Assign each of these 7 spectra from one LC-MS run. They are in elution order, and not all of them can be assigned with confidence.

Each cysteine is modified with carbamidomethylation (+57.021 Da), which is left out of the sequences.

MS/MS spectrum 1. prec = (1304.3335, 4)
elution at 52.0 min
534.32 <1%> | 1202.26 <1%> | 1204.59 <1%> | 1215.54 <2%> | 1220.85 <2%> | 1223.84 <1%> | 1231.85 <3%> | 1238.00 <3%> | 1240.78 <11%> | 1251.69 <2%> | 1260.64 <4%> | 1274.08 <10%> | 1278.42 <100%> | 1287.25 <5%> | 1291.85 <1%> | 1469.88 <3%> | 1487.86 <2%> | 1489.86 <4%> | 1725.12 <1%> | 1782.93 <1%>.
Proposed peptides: unknown

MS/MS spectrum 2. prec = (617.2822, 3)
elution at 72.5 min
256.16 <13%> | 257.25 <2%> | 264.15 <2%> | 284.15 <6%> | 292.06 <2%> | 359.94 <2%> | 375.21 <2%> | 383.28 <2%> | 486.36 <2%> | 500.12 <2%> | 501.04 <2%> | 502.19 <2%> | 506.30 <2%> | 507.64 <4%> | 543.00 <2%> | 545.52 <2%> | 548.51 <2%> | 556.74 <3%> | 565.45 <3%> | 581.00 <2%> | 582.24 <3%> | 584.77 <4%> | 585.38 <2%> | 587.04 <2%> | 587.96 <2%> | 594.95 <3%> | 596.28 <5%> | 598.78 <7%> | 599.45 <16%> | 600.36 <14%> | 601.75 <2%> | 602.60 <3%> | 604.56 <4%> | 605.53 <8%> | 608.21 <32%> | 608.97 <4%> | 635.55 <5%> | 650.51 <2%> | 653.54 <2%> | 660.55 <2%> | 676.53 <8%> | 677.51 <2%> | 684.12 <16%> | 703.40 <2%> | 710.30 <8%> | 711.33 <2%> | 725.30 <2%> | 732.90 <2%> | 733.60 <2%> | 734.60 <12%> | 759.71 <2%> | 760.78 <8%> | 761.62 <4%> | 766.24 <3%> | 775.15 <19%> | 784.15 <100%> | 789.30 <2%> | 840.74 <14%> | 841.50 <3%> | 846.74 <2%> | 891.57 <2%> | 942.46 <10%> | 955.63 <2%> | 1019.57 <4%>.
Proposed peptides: unassigned

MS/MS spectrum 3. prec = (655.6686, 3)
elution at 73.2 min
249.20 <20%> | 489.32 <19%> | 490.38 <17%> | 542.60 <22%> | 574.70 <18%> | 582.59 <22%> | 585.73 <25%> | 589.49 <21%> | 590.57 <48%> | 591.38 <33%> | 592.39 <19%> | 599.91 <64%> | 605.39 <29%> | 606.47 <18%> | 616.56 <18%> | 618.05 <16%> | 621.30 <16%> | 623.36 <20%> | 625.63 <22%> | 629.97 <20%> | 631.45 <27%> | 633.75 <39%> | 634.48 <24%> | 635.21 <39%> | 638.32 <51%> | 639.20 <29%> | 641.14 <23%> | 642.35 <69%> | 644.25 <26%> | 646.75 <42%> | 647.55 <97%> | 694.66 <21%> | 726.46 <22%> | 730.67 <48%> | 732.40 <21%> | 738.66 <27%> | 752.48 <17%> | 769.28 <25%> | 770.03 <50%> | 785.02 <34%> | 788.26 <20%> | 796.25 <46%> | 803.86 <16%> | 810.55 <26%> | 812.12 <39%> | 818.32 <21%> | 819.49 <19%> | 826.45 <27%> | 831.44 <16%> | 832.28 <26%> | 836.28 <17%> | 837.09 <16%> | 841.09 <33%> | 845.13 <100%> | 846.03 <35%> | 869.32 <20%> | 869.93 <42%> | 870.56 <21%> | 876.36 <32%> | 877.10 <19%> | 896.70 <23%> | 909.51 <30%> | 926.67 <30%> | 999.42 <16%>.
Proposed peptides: no peptide assigned

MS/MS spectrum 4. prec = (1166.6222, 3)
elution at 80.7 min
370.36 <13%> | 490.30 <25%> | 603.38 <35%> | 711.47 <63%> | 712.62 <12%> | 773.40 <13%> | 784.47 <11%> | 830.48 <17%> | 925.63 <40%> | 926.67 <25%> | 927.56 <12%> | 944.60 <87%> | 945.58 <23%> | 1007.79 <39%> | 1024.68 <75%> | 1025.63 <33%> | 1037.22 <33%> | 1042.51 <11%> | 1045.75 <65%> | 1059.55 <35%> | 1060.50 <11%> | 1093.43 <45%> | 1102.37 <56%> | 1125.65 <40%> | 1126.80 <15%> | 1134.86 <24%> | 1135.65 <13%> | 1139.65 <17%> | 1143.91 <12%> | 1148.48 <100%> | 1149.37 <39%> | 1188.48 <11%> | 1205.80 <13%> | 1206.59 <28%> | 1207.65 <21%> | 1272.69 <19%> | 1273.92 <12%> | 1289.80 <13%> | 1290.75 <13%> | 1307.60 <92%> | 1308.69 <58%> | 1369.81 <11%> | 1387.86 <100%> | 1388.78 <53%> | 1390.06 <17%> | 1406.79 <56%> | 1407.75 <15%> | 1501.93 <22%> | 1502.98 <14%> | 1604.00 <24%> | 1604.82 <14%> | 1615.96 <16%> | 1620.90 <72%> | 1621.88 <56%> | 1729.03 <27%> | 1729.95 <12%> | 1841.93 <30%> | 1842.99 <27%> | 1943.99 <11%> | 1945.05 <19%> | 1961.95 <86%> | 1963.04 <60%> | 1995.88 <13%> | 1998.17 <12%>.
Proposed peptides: no peptide assigned

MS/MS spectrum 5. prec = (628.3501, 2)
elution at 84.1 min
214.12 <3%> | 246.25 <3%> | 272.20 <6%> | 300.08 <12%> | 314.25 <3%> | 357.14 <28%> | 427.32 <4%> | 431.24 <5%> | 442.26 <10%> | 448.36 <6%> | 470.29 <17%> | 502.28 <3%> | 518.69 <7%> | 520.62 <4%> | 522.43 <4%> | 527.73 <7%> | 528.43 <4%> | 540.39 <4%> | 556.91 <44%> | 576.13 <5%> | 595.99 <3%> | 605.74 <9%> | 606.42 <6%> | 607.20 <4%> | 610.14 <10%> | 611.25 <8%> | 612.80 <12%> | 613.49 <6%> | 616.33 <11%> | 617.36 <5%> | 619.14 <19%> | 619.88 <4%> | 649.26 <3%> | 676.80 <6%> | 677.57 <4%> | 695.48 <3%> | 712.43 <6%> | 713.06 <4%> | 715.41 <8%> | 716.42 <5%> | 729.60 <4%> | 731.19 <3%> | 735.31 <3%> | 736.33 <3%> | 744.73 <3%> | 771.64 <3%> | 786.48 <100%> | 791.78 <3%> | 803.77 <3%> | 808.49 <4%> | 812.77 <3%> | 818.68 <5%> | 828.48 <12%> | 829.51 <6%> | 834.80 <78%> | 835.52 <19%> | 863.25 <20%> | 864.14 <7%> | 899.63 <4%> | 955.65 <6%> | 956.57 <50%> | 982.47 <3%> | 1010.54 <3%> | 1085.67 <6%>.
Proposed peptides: none found

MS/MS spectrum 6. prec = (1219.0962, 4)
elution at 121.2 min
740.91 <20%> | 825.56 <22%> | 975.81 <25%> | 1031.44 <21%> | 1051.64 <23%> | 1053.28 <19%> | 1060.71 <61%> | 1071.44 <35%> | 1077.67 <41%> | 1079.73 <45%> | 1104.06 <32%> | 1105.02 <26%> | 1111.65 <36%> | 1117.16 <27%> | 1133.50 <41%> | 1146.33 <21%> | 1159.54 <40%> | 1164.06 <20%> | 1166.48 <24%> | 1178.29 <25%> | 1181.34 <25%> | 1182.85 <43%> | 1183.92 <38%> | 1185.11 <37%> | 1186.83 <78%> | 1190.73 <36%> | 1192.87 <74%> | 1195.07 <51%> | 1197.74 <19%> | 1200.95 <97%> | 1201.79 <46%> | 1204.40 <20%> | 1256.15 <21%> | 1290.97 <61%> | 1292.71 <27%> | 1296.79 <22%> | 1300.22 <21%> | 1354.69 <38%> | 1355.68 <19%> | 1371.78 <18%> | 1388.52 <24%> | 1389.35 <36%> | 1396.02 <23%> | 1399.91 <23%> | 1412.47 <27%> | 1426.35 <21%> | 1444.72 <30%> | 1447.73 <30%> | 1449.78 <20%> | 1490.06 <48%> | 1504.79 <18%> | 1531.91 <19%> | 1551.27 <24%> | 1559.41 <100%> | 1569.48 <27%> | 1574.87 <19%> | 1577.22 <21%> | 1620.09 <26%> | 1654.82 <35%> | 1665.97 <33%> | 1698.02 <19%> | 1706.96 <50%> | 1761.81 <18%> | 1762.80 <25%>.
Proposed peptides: no confident match

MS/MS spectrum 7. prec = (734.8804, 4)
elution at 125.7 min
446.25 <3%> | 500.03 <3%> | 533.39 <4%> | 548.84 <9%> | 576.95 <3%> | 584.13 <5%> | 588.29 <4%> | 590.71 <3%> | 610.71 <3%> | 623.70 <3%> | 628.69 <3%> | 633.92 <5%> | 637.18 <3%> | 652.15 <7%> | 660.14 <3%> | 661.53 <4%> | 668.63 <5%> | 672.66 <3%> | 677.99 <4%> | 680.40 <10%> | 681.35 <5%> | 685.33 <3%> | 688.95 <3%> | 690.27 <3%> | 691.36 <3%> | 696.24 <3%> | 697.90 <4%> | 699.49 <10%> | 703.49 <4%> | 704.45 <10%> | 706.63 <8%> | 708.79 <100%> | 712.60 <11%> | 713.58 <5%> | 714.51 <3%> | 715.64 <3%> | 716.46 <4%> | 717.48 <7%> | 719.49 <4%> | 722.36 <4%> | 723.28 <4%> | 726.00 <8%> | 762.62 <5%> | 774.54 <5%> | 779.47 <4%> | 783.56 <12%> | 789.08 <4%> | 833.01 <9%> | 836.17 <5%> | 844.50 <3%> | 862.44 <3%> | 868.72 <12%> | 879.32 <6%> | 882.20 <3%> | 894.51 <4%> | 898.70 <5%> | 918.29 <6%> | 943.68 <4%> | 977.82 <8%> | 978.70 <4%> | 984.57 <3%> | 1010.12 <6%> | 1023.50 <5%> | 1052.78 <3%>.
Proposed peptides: no reliable match

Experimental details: Sample: Staphylococcus aureus subsp. aureus str. Newman. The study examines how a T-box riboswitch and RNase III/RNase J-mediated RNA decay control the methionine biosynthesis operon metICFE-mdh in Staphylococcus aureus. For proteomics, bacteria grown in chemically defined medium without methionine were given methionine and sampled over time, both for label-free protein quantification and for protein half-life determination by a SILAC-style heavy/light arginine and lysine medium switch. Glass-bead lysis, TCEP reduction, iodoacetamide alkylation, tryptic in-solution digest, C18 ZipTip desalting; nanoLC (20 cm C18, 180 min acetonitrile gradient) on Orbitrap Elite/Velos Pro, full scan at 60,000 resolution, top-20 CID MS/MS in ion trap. The sample: strain: Newman; material: cells; medium: chemically defined medium without methionine; treatment: methionine addition after methionine deprivation; dose: 10 mM methionine; time: 60 min after methionine addition; method: Orbitrap Elite, label-free. The enzyme used for digestion was trypsin. Fragmentation method: CID. Fragment masses are of low resolution, good to about 0.5 m/z.